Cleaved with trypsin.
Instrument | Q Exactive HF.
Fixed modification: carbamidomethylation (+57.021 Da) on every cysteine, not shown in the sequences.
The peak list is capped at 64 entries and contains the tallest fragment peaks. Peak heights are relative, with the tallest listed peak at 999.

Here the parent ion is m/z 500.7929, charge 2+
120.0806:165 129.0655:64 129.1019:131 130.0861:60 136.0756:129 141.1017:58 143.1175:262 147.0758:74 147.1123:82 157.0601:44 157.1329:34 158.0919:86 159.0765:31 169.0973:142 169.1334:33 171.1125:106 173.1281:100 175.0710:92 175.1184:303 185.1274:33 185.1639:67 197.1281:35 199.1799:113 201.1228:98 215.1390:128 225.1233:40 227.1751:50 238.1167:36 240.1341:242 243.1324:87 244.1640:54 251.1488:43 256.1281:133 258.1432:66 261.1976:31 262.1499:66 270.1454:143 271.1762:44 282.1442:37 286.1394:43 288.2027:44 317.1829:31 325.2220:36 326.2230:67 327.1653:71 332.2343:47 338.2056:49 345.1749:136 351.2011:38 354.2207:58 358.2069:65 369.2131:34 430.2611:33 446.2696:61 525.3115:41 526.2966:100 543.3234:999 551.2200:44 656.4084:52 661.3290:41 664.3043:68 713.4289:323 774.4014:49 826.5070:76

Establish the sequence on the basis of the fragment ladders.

Precursor neutral mass is 999.571 Da (m/z 500.7929, charge state 2+).

Here is the y series, read from the C-terminus and starting from water plus a proton (19.018):
y1 175.1184: +156.1006 = R
y2 288.2027: +113.0843 = L/I
y4 446.2696: +158.0669 = a gap (could be A + S, or G + T, in either order)
y5 543.3234: +97.0538 = P
y6 656.4084: +113.0850 = L/I
y7 713.4289: +57.0205 = G
y8 826.5070: +113.0781 = L/I
Going from the last y ion to the whole peptide (MH+): 174.07 = perhaps S + S

Here is the b series, read from the N-terminus and starting from a proton (1.007):
b2 175.0710: +174.0637 = perhaps S + S
b4 345.1749: +170.1039 = a gap (could be A + V, or G + L/I, in either order)

Partial sequence: [174.0637]LGLP[158.0669]LR. L = Leu or Ile.

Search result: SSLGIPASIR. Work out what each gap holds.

SS accounts for the 174.0637 gap (calc. 174.064).
AS accounts for the 158.0669 gap (calc. 158.069).
Total: 999.571 Da calculated, 999.571 Da from the precursor.

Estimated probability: 99%
Peak assignments:
  141.1017 int(PA-CO)
  143.1175 int(LG-CO)
  147.0758 a2
  157.0601 b2-H2O
  158.0919 y1-NH3
  159.0765 int(AS)
  169.0973 int(PA)
  171.1125 int(LG)
  173.1281 int(SL-CO)
  175.0710 b2
  175.1184 y1
  201.1228 int(SL)
  238.1167 int(PAS-H2O)
  240.1341 int(SLG-H2O)
  256.1281 int(PAS)
  258.1432 int(SLG)
  270.1454 b3-H2O
  271.1762 y2-NH3
  288.2027 y2
  317.1829 a4
  327.1653 b4-H2O
  345.1749 b4
  358.2069 y3-NH3
  369.2131 int(IPAS)
  446.2696 y4
  525.3115 y5-H2O
  526.2966 y5-NH3
  543.3234 y5
  656.4084 y6
  713.4289 y7
  826.5070 y8